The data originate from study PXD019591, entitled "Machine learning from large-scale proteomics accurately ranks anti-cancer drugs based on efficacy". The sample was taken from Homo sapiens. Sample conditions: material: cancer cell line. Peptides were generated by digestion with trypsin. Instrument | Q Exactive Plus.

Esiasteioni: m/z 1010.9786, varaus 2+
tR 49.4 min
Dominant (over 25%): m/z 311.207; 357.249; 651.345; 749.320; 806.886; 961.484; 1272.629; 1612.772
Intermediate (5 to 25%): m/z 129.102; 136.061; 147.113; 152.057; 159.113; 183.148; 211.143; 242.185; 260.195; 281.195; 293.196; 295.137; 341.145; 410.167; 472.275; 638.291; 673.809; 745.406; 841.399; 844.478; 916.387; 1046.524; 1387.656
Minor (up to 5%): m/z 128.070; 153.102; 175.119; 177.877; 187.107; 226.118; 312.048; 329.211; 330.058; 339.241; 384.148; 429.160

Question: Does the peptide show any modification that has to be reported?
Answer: Yes, this peptide has phosphorylation on S3.

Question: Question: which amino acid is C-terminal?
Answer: K, that is, lysine.

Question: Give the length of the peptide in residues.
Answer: It has 18 residues.

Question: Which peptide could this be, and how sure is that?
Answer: KLS[Phospho]PQDPSEDVSSVDPLK (99%)

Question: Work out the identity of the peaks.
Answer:
y1-H2O 129.102
y1 147.113
internal-VS-CO 159.113
internal-PL-CO 183.148
internal-VS 187.107
internal-PL 211.143
internal-PQ 226.118
b2 242.185
y2 260.195
b3-H3PO4 311.207
internal-PQD 341.145
y3 357.249
internal-DPSE 429.160
y4 472.275
b6-H3PO4 651.345
y7 745.406
b6 749.320
y15++ 806.886
y16-H3PO4++ 841.399
y8 844.478
b8-NH3 916.387
y12 1272.629
y13 1387.656
y15 1612.772